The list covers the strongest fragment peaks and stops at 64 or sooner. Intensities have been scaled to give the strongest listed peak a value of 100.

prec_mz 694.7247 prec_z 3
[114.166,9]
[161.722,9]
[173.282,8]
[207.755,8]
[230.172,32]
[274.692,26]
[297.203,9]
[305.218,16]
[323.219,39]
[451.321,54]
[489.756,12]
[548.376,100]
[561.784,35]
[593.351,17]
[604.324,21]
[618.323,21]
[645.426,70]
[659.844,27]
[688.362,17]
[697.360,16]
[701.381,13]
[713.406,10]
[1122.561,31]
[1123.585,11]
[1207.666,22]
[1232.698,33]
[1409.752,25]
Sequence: (+304.21)-RQEMESGITTPPK(+304.21)
Confidence: 0.99
Elemental formula: C77[13C]14H154N20[15N]4O28S | Monoisotopic mass: 2081.1436 Da | Matched intensity: 62% | Backbone bonds with an ion: 6 of 12 | From protein: Neurofibromin (Nf1, Q04690) | Location: 2558-2570 | Residues the ladder does not order: R1-E5, S6-G7
Matched peaks: 274.692 [y2^2+], 305.218 [cleaved tag], 323.219 [y3^2+], 451.321 [y1], 489.756 [b5^2+], 548.376 [y2], 561.784 [b7^2+], 618.323 [b8^2+], 645.426 [y3], 659.844 [b9-H2O^2+], 1122.561 [b7]

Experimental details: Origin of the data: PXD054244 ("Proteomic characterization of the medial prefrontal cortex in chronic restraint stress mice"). The sample analysed here came from Mus musculus. Chronic restraint stress was used to model depression in mice, and proteins of the medial prefrontal cortex were compared between stressed and control mice by TMT-labelled quantitative proteomics. Differential proteins were analysed for functional enrichment, pointing to synaptic function, autophagy and Wnt2b/beta-catenin signalling. Sample details: material: medial prefrontal cortex. The digestion used trypsin. Instrument: Orbitrap Fusion Lumos.